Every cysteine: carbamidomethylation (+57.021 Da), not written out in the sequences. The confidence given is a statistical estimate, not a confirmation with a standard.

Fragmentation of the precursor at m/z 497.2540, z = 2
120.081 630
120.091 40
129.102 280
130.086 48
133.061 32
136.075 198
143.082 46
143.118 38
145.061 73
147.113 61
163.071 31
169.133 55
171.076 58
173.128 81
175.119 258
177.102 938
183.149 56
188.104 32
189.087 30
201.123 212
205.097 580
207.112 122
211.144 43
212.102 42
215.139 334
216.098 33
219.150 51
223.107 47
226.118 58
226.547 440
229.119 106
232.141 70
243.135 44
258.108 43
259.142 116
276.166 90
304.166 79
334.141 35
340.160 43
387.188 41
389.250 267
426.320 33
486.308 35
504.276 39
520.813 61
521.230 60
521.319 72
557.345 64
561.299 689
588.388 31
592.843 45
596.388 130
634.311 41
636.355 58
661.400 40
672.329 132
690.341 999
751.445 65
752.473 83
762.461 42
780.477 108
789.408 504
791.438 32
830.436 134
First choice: GFVEGDITR (prob. 99%)
Chemical formula: C43H68N12O15
Monoisotopic mass: 992.4927 Da
Share of listed intensity explained: 64%
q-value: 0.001
Species: Fervidobacterium changbaicum
Measured neutral mass: 992.493 Da
Stretches of unproven order: G1-F2
Labelled peaks:
120.081 630 imm F
120.091 40 none
129.102 280 none
130.086 48 none
133.061 32 none
136.075 198 none
143.082 46 none
143.118 38 none
145.061 73 none
147.113 61 none
163.071 31 none
169.133 55 none
171.076 58 none
173.128 81 none
175.119 258 y(1)
177.102 938 a(2)
183.149 56 none
188.104 32 none
189.087 30 none
201.123 212 int VE-CO
205.097 580 b(2)
207.112 122 none
211.144 43 none
212.102 42 none
215.139 334 int IT
216.098 33 none
219.150 51 none
223.107 47 none
226.118 58 none
226.547 440 none
229.119 106 int VE
232.141 70 none
243.135 44 none
258.108 43 none
259.142 116 y(2)-NH3
276.166 90 y(2)
304.166 79 b(3)
334.141 35 none
340.160 43 none
387.188 41 int GDIT
389.250 267 y(3)
426.320 33 none
486.308 35 none
504.276 39 y(4)
520.813 61 none
521.230 60 none
521.319 72 none
557.345 64 none
561.299 689 y(5)
588.388 31 none
592.843 45 none
596.388 130 none
634.311 41 none
636.355 58 none
661.400 40 none
672.329 132 y(6)-H2O
690.341 999 y(6)
751.445 65 none
752.473 83 none
762.461 42 none
780.477 108 none
789.408 504 y(7)
791.438 32 none
830.436 134 none

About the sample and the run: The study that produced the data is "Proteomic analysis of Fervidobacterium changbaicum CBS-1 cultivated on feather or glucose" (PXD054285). Sample from Fervidobacterium changbaicum. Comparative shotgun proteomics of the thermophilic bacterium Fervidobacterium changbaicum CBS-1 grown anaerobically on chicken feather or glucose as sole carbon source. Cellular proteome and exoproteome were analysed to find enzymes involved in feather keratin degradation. Recorded for this sample: strain: CBS-1; genome: CP026721. Cleaved with trypsin. The spectra were recorded on Orbitrap Exploris 480.